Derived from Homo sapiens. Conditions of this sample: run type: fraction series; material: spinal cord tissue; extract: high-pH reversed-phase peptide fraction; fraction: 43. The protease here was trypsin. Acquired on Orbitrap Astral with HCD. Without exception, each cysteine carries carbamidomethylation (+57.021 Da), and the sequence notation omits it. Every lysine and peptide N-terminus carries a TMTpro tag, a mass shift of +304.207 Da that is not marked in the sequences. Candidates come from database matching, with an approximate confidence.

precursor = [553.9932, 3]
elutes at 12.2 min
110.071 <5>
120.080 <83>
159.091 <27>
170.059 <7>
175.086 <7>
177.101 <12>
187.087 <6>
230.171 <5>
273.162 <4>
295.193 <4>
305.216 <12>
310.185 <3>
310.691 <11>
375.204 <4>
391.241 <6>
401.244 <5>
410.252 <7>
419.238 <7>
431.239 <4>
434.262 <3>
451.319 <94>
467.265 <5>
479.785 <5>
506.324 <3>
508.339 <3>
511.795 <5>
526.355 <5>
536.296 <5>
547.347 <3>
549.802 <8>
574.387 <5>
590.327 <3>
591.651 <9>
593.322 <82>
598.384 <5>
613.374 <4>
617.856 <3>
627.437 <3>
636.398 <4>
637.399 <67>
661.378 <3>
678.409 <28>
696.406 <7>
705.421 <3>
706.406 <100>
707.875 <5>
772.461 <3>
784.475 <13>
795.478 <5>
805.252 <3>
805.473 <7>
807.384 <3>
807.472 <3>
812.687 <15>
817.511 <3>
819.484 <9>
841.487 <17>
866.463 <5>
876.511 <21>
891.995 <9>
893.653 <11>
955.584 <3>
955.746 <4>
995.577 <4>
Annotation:
m/z 451.319: y1 +K
m/z 637.399: y2 +W
m/z 784.475: y3 +F
m/z 841.487: y4 +G
m/z 536.296: b3 +SSG
m/z 593.322: b4 +G
m/z 706.406: b5 +L
m/z 819.484: b6 +L
m/z 876.511: b7 +G
m/z 310.691: y2-NH3++
m/z 678.409: a5
m/z 120.080: imm(F)
m/z 159.091: imm(W)
m/z 305.216: intact tag
Putative peptide: SSGGLLGFWK (confidence 99%)
Mods: only the fixed ones
Chemical formula: C66[13C]14H124N14[15N]4O19
Theoretical neutral mass: 1658.9641 Da
Precursor error: -3.8 ppm
Matched intensity: 69%
Protein: Pleckstrin homology domain-containing family O member 2 (PLEKHO2, Q8TD55)
Protein positions: 28-37
Precursor neutral mass: 1658.958 Da
Order not shown by the fragments: S1-G3